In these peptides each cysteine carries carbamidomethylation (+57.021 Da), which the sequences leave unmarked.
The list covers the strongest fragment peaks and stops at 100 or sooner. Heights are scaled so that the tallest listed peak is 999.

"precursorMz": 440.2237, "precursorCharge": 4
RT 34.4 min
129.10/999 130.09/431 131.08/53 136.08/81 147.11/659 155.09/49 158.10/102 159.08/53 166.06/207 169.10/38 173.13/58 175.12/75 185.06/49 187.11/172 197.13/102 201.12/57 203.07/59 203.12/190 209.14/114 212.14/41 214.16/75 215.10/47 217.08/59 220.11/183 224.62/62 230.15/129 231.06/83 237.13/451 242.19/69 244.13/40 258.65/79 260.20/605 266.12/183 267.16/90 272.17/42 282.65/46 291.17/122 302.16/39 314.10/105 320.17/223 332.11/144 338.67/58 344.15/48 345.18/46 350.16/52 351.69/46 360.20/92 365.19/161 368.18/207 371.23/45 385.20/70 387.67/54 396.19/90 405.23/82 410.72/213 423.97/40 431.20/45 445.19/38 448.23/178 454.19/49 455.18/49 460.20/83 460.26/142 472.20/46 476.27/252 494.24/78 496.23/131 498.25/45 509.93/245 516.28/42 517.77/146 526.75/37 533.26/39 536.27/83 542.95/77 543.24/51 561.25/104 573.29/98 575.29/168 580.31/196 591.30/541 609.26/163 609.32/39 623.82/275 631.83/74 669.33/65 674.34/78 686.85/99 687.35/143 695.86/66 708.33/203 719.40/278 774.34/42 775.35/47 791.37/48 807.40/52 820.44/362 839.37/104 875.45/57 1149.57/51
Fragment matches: y1-18 (129.10), y1-17 (130.09), y1 (147.11), internal VT-28 (173.13), internal DS-18 (185.06), internal DV-28 (187.11), internal VT (201.12), internal DS (203.07), a2 (203.12), internal VH-28 (209.14), internal TK-18 (212.14), internal DV (215.10), internal SE (217.08), internal TK (230.15), internal DD (231.06), internal VH (237.13), y2-18 (242.19), internal KD (244.13), y2 (260.20), internal HQ (266.12), internal DSE-18 (314.10), internal DSE (332.11), internal LDD (344.15), internal TKD (345.18), b3-18 (350.16), y6-17(2+) (351.69), y6(2+) (360.20), internal VHQ (365.19), b3 (368.18), y3-18 (371.23), y7(2+) (410.72), internal DSEI (445.19), internal KDSE (460.20), y8(2+) (460.26), internal QLDD (472.20), y4 (476.27), internal HQLD (494.24), b4 (496.23), y13(3+) (509.93), y9(2+) (517.77), y14(3+) (542.95), y5-18 (573.29), y10(2+) (575.29), y5 (591.30), b5 (609.32), y11(2+) (631.83), y12-18(2+) (686.85), y12-17(2+) (687.35), y12(2+) (695.86), y6 (719.40), y7 (820.44), b7 (839.37), y10 (1149.57)
Candidate peptides:
- MVHQLDDVTKDSEIK [99%]
Chemical formula: C74H124N20O27S
Monoisotopic mass: 1756.8665 Da
Mass error: -0.5 ppm
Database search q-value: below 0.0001
Protein match: Chemotaxis protein (SMUL_2300, A0AA86DYQ9)
Measured neutral mass: 1756.866 Da

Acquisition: The study's record names Sulfurospirillum multivorans and Sulfurospirillum cavolei NBRC 109482. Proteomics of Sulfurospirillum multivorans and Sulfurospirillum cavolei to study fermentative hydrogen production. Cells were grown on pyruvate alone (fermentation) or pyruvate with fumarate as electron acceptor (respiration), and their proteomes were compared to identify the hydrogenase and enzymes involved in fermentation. The digest was prepared with trypsin. Instrument: Orbitrap Fusion (fragmentation by HCD).